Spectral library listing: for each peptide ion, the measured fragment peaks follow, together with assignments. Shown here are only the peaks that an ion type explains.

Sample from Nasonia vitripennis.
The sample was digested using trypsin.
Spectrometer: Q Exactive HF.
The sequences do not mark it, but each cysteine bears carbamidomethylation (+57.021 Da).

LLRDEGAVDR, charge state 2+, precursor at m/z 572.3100
84.044[20.3] "Imm-E-H2O"
86.097[50.4] "Imm-L/I"
102.055[17.9] "Imm-E"
112.087[8.7] "Imm-R-NH3"
175.119[100.0] "y_1"
199.179[7.9] "a_2"
227.173[6.0] "b_2"
228.132[6.4] "int. GAV"
498.304[7.7] "b_4"
517.268[8.2] "y_5"
563.801[7.0] "parent-NH3^2"
627.334[6.6] "b_5"
646.314[7.1] "y_6"
761.333[8.7] "y_7"
969.499[33.7] "b_9"
Estimated probability: 99%

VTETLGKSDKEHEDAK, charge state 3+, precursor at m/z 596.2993
129.102[50.0] "y_1-H2O"
130.086[8.2] "y_1-NH3"
147.112[28.4] "y_1"
173.128[40.8] "a_2"
183.113[12.4] "b_2-H2O"
201.123[23.3] "b_2"
203.104[6.4] "int. TE-CO"
218.150[44.6] "y_2"
231.096[12.3] "int. TE"
312.154[6.1] "b_3-H2O"
563.274[6.9] "y_15^3"
599.282[6.9] "y_5"
622.295[27.6] "y_11^2"
678.836[19.4] "y_12^2"
679.335[20.4] "y_12^2 isotope"
729.365[42.0] "y_13^2"
784.870[20.5] "y_14-H2O^2"
785.369[32.1] "b_14^2"
793.882[42.9] "y_14^2"
835.393[7.4] "y_15-H2O^2"
844.412[100.0] "y_15^2"
1058.471[8.2] "y_9"
1243.588[10.5] "y_11"
Estimated probability: 99%

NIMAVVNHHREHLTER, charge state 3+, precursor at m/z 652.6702
171.113[1.9] "int. AV"
175.118[13.7] "y_1"
187.143[2.6] "int. LT-CO"
197.127[2.2] "int. LT-H2O"
200.139[84.1] "a_2"
211.108[1.8] "b_2-NH3"
215.137[2.5] "int. LT"
228.134[25.7] "b_2"
251.148[1.8] "int. HL"
359.172[6.7] "b_3"
430.209[2.0] "b_4"
539.277[8.5] "y_8^2"
576.960[8.0] "y_14^3"
577.292[11.4] "y_14^3 isotope"
607.807[2.3] "y_9^2"
614.655[2.4] "y_15^3"
664.827[9.9] "y_10^2"
714.364[15.9] "y_11^2"
763.895[20.4] "y_12^2"
790.900[5.2] "y_13-NH3^2"
799.417[56.0] "y_13^2"
856.413[9.6] "y_14-NH3^2"
864.937[100.0] "y_14^2"
Estimated probability: 99%

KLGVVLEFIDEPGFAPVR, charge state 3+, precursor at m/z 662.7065
155.082[8.7] "int. PG"
171.113[3.5] "int. LG"
175.119[9.4] "y_1"
185.165[9.3] "int. VL-CO"
201.123[4.8] "int. ID-CO"
213.159[6.2] "int. VL"
215.138[1.9] "int. LE-CO"
217.081[1.6] "int. DE-CO"
227.102[1.8] "int. EP"
229.118[5.1] "int. ID"
242.186[1.7] "b_2"
243.134[3.7] "int. LE"
245.076[7.7] "int. DE"
270.181[1.9] "int. LGV"
302.149[4.4] "int. PGF"
354.212[4.8] "y_3-NH3"
358.158[3.8] "int. IDE"
369.250[3.8] "int. LGVV"
371.239[18.2] "y_3"
372.212[49.3] "y_7^2"
376.185[2.9] "int. FID"
390.200[3.9] "int. LEF"
398.278[6.2] "b_4"
442.276[23.1] "y_4"
469.347[2.9] "a_5"
497.346[6.3] "b_5"
589.345[16.7] "y_5"
610.434[6.9] "b_6"
646.366[45.7] "y_6"
726.392[1.7] "y_7-NH3"
739.471[26.3] "b_7"
743.418[100.0] "y_7"
854.450[5.5] "y_8-H2O"
855.427[2.4] "y_8-NH3"
872.461[9.8] "y_8"
886.540[29.3] "b_8"
969.487[2.6] "y_9-H2O"
987.487[24.0] "y_9"
999.628[7.9] "b_9"
1100.566[4.0] "y_10"
1114.648[15.6] "b_10"
1243.695[9.1] "b_11"
Estimated probability: 99%

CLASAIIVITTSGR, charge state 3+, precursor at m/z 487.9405
112.088[1.4] "Imm-R-NH3"
133.043[2.6] "a_1"
158.092[4.0] "y_1-NH3"
175.119[14.1] "y_1"
185.165[21.4] "int. IV-CO"
187.144[6.6] "int. IT-CO"
197.128[2.6] "int. IT-H2O"
212.103[2.7] "int. ASA-H2O"
213.158[8.4] "int. IV"
215.115[1.4] "y_2-NH3"
215.139[4.3] "int. IT"
230.114[2.0] "int. ASA"
232.140[4.2] "y_2"
246.128[13.0] "a_2"
274.122[10.0] "b_2"
302.145[6.0] "y_3-NH3"
308.672[1.9] "y_6-H2O^2"
317.682[1.7] "y_6^2"
319.172[14.8] "y_3"
343.195[4.5] "int. LASA"
345.158[15.9] "b_3"
403.189[1.3] "y_4-NH3"
414.175[7.8] "b_4-H2O"
420.219[35.6] "y_4"
432.191[2.6] "b_4"
475.234[1.5] "a_5"
485.215[12.6] "b_5-H2O"
503.226[19.7] "b_5"
521.267[100.0] "y_5"
588.316[9.9] "a_6"
598.302[12.1] "b_6-H2O"
616.311[41.8] "b_6"
634.350[74.3] "y_6"
701.398[4.2] "a_7"
711.383[6.8] "b_7-H2O"
729.396[19.3] "b_7"
733.418[33.2] "y_7"
828.468[4.7] "b_8"
846.496[4.7] "y_8"
Estimated probability: 99%